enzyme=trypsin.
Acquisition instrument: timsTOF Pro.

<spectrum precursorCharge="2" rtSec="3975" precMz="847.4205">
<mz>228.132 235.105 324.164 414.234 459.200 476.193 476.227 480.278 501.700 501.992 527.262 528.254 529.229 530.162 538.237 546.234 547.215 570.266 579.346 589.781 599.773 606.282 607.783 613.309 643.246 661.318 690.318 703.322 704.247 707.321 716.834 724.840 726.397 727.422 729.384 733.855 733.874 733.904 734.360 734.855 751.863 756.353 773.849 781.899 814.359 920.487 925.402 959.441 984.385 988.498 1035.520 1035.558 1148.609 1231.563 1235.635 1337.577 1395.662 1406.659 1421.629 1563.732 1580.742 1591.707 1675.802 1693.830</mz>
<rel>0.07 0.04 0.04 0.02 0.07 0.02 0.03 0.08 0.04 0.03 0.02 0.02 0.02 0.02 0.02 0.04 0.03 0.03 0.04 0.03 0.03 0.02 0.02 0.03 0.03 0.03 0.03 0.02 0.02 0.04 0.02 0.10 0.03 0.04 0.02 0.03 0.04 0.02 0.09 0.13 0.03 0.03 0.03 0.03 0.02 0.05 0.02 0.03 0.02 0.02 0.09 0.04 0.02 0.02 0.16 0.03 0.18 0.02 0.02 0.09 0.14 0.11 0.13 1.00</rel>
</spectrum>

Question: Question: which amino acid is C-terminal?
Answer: K, lysine.

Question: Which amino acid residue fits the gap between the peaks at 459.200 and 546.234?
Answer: The gap is 87.034, which matches serine (S), residue mass 87.032.

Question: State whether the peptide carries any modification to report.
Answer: Yes, this peptide has carbamidomethylation on C4.

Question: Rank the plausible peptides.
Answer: LNAC[Carbamidomethyl]SLDGHFVFSVK
Confidence: 99%
Alternatives: none

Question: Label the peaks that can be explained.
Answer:
y4	480.28
y5	579.35
y8	920.49
y9	1035.52
y10	1148.61
y11	1235.64
y12	1395.66
y13(2+)	733.86
y14	1580.74
b2	228.13
b4	459.20
b5	546.23
b11(2+)	607.78
y14-17	1563.73
prec	1693.83

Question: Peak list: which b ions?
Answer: b2, b4, b5 and b11.

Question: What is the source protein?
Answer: Zona pellucida sperm-binding protein 4-like (LOC116065541, A0A8D0A457, Sander lucioperca), residues 182 to 196.